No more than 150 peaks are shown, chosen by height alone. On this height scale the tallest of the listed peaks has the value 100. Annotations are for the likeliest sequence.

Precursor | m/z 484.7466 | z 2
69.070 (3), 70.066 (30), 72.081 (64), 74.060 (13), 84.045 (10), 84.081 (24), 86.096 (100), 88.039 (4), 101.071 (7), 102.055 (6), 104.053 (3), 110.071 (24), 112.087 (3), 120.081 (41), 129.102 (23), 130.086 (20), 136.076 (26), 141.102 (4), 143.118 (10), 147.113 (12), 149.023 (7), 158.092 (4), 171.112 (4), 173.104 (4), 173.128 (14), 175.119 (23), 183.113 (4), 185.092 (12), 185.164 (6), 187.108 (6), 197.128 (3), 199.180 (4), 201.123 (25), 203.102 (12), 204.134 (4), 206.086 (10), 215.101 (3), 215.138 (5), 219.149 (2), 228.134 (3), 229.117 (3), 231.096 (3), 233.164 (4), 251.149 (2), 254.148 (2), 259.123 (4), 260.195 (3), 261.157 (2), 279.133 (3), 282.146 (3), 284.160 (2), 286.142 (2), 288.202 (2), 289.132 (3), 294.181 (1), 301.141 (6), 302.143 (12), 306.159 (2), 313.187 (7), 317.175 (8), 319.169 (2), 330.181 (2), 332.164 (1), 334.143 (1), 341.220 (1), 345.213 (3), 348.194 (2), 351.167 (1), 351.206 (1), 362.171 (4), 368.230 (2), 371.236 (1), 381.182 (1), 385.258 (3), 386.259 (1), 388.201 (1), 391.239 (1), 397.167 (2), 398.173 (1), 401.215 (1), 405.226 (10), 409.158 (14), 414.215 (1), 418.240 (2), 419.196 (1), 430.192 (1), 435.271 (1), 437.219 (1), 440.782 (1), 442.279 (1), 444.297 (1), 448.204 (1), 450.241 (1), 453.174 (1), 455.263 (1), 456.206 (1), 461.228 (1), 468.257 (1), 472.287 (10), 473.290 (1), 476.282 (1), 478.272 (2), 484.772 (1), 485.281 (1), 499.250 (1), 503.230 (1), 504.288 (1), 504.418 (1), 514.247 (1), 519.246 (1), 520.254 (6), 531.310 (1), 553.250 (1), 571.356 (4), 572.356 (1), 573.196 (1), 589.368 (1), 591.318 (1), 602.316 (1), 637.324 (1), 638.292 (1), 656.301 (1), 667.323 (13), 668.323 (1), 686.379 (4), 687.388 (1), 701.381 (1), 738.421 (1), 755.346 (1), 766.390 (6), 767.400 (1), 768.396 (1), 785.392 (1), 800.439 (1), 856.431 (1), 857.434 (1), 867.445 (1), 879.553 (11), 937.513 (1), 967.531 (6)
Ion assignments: 175.119: y1, 306.159: y2, 405.226: y3, 520.254: y4, 667.323: y5, 766.390: y6, 867.445: y7, 203.102: b2, 158.092: y1-NH3, 289.132: y2-NH3, 388.201: y3-NH3, 503.230: y4-NH3, 185.092: b2-H2O, 284.160: b3-H2O, 74.060: a1, 330.181: internal TVF-H2O, 348.194: internal TVF, 362.171: internal VFD, 72.081: immonium V, 88.039: immonium D, 104.053: immonium M, 112.087: immonium R-NH3, 120.081: immonium F, 668.323: y5 isotope
Leading candidate: TTVFDVMR (0.99)
PTMs: none
Elemental formula: C42H69N11O13S
Calculated mass: 967.4797 Da
Bond coverage: 7 of 7
From protein: Tubulin gamma chain (A0A3Q0KEB3)
Location: 270-277
Protein's organism: Schistosoma mansoni
Measured neutral mass: 967.479 Da
Residues the ladder does not order: none

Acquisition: The sample was obtained from Schistosoma mansoni. Cleavage enzyme: trypsin.